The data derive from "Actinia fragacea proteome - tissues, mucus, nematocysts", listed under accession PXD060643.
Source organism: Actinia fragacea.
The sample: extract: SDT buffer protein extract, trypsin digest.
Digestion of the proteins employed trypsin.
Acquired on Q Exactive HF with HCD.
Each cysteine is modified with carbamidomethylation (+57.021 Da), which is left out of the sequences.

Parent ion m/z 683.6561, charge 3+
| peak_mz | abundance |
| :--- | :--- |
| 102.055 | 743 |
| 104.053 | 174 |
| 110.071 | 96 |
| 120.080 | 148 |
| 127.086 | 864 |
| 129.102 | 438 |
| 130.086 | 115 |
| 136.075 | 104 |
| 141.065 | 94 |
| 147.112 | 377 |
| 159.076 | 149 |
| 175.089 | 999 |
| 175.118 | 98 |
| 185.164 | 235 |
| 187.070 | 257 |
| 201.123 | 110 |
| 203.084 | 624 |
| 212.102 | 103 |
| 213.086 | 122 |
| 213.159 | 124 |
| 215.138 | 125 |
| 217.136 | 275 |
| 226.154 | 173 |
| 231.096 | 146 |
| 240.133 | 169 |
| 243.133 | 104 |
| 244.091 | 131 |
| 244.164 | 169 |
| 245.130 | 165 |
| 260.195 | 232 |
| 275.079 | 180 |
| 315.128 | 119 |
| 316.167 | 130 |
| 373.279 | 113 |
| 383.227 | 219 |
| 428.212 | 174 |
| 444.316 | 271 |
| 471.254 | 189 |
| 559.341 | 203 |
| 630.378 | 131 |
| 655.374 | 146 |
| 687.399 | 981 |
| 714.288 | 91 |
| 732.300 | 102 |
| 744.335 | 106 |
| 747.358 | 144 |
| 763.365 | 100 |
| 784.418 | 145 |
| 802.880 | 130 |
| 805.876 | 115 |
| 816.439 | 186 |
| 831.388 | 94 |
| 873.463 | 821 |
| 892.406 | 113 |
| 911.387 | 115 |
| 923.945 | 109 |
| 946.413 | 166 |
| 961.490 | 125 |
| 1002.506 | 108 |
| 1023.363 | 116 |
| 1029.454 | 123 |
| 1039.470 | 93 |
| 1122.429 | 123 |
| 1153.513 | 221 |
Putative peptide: AMIEKEEDTEGEGADALIK
Posterior probability: 99%
Mods: none; Formula: C85H141N21O35S; Calculated mass: 2047.9620 Da; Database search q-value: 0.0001; Source protein: Spectrin alpha chain, non-erythrocytic 1-like (LOC116308157, A0A6P8J9G7); Cleavage: one end was not made by the enzyme
Fragment ions:
147.11  y1+
260.20  y2+
373.28  y3+
444.32  y4+
559.34  y5+
630.38  y6+
687.40  y7+
816.44  y8+
873.46  y9+
1002.51  y10+
802.88  y15++
923.95  y17++
203.08  b2+
316.17  b3+
831.39  b7+
946.41  b8+
129.10  y1-H2O+
130.09  y1-NH3+
1029.45  b9-H2O+
175.09  a2+
159.08  int. EG-CO
187.07  int. EG
213.09  int. TE-H2O
215.14  int. IE-CO
217.14  int. MI-CO
231.10  int. TE
243.13  int. IE
244.09  int. GEG
245.13  int. MI
315.13  int. GEGA
102.06  immonium E
104.05  immonium M